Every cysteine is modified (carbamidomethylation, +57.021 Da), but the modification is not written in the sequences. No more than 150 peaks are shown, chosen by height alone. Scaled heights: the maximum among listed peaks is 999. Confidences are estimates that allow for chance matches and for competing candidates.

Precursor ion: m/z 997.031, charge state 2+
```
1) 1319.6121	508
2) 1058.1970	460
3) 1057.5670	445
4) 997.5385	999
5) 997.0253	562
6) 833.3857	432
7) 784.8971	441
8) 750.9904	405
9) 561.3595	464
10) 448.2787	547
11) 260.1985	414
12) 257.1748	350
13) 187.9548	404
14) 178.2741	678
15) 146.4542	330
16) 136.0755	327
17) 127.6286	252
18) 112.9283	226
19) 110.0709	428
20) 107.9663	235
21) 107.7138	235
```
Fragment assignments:
* 260.1985 = y2
* 448.2787 = y4
* 561.3595 = y5
* 833.3857 = b8
* 1319.6121 = b13
* 997.0253 = parent^2
* 110.0709 = imm H
* 136.0755 = imm Y
Candidate: GLGYSAHFVGGCLIITSIK (high, 90%)
Elemental formula: C91H145N23O25S | Calculated monoisotopic mass: 1992.0503 Da | Matched intensity: 40% | Bonds covered: 5 of 18 | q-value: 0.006 | Order taken from the database: G1-F8, V9-L13, T16-S17, I18-K19

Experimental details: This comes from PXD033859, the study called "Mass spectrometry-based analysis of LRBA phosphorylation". The sample under study is from Mus musculus. The sample: strain: HEK293T; extract: trypsin digest. Digested with trypsin. Spectra from Orbitrap Fusion Lumos.